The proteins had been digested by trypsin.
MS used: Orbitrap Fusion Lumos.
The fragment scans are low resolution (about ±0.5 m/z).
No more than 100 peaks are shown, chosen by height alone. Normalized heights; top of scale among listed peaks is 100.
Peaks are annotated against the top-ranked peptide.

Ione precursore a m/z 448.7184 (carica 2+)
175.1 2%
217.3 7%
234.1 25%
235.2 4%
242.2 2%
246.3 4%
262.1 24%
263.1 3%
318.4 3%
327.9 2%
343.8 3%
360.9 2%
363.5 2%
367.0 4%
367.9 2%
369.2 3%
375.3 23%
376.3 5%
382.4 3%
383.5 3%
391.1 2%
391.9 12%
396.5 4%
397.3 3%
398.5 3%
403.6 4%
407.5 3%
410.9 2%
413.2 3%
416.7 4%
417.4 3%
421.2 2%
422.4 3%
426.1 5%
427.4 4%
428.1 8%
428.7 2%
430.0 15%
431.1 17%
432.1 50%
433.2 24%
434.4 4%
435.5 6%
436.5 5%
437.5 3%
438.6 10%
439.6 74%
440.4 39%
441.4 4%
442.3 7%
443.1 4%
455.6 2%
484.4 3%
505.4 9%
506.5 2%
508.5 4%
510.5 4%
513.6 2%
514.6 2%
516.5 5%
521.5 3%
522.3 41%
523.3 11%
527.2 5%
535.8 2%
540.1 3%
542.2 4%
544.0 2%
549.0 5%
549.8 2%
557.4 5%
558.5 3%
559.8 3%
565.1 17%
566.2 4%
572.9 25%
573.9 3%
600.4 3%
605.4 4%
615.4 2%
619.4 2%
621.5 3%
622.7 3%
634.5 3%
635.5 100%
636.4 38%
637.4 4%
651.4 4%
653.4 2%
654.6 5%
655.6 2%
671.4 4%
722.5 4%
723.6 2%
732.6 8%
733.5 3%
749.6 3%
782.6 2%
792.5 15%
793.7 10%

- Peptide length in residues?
  It contains 7 residues.

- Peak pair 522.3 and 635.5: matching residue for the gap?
  The spacing of 113.2 matches leucine or isoleucine (L/I), whose residue mass is 113.1.

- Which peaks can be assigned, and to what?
    234.1 a_2
  246.3 y_2
  262.1 b_2
  375.3 y_3 or b_3
  391.9 y_6(2+)
  439.6 p-18(2+)
  522.3 y_4
  523.3 y_4 isotope
  635.5 y_5
  636.4 y_5 isotope
  651.4 b_5

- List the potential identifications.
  {"NFLM[+15.9949]EAR": "95%"}